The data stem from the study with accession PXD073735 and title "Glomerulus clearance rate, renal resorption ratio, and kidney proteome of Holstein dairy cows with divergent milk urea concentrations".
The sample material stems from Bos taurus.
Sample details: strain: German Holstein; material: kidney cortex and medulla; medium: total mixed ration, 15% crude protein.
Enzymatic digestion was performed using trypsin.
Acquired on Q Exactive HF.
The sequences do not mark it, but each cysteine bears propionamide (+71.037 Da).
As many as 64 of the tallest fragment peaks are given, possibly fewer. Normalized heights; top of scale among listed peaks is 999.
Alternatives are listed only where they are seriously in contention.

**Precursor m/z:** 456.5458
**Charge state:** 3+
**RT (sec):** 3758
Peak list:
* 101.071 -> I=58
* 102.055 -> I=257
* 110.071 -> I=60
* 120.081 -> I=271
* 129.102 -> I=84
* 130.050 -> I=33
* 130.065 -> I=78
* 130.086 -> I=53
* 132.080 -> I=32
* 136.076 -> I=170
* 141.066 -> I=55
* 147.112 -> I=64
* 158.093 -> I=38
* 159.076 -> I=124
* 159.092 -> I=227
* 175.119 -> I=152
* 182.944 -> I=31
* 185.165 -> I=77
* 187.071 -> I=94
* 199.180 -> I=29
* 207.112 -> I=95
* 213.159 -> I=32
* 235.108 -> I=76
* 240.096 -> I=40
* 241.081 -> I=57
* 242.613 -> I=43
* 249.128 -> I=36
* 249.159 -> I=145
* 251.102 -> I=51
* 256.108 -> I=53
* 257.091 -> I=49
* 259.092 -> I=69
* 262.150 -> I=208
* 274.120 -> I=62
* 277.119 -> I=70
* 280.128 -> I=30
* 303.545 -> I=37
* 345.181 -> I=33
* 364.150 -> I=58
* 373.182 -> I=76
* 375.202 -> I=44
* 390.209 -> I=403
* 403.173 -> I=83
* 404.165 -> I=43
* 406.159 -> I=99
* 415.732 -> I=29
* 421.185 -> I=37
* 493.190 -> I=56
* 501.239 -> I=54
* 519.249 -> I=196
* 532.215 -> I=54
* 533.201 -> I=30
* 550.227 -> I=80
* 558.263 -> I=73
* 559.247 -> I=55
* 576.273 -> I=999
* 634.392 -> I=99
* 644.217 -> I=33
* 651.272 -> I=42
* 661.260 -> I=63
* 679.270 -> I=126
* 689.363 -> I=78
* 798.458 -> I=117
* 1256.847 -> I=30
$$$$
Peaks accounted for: 175.119 y1+, 262.150 y2+, 390.209 y3+, 519.249 y4+, 576.273 y5+, 689.363 y6+, 345.181 y6++, 274.120 b2+, 421.185 b3+, 550.227 b4+, 679.270 b5+, 158.093 y1-NH3+, 373.182 y3-NH3+, 501.239 y4-H2O+, 558.263 y5-H2O+, 559.247 y5-NH3+, 280.128 y5-NH3++, 256.108 b2-H2O+, 403.173 b3-H2O+, 532.215 b4-H2O+, 661.260 b5-H2O+, 651.272 a5+, 159.076 int. GE-CO, 187.071 int. GE, 207.112 int. SF-CO, 235.108 int. SF, 241.081 int. EE-H2O, 259.092 int. EE, 277.119 int. FE, 364.150 int. SFE, 406.159 int. FEE, 493.190 int. SFEE, 101.071 immonium Q, 102.055 immonium E, 120.081 immonium F, 159.092 immonium W
Top hit: WSFEELGEQSR
Assignment confidence: confident, 99%
Competing matches: none in contention
Formula: C60H86N16O21
Calculated monoisotopic mass: 1366.6153 Da
Intensity explained: 74%
Backbone bonds with an ion: 9 of 10
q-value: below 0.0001
From protein: medium-chain acyl-CoA ligase (ACSM5, E1BHV3)
Position in protein: 90-100
Observed mass: 1366.616 Da
Order not shown by the fragments: W1-S2